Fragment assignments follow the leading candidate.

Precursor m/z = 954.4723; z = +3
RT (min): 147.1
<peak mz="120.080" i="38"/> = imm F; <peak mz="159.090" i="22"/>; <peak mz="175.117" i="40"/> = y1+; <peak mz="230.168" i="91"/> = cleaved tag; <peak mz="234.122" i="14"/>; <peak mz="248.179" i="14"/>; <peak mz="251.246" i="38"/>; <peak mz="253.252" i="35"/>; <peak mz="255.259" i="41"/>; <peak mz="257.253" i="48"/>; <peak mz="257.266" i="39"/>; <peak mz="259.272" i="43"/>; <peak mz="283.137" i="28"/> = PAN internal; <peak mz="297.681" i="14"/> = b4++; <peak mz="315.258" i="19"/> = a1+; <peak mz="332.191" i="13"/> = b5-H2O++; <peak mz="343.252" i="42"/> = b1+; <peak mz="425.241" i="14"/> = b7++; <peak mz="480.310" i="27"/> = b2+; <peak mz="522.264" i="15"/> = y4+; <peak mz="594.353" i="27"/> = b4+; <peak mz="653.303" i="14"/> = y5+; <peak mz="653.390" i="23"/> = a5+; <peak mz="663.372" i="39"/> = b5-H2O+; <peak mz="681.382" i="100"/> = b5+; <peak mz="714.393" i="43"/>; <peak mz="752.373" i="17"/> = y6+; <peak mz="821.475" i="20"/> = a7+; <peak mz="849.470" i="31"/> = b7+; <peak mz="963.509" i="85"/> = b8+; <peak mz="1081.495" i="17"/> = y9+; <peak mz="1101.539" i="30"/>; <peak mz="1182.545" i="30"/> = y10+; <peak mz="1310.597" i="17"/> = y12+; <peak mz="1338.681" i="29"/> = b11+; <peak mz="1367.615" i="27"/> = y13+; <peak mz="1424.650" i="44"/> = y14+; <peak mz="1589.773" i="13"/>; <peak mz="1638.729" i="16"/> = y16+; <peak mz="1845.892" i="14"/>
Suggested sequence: (+229.16)-LHGGSPANFLDVGGGATSNQVMEAFR
Estimated confidence: 99%
Next best: none found
Chemical formula: C121[13C]4H194N35[15N]O39S | Calculated mass: 2860.4129 Da | Mass error: -6.2 ppm | Bonds covered: 17 of 25 | Organism: Mytilus galloprovincialis

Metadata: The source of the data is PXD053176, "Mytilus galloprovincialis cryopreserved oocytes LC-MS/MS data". Origin (species): Mytilus galloprovincialis. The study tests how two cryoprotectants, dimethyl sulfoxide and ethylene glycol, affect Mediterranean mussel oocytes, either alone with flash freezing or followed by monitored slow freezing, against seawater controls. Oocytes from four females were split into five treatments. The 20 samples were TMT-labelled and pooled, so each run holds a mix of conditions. Conditions of this sample: material: oocytes; multiplexed conditions: seawater control, DMSO 1.5 M, ethylene glycol 1.5 M, each cryoprotectant with flash freezing or monitored slow freezing; fraction: 7. Peptides were generated by digestion with trypsin. The instrument used was LTQ Orbitrap Elite.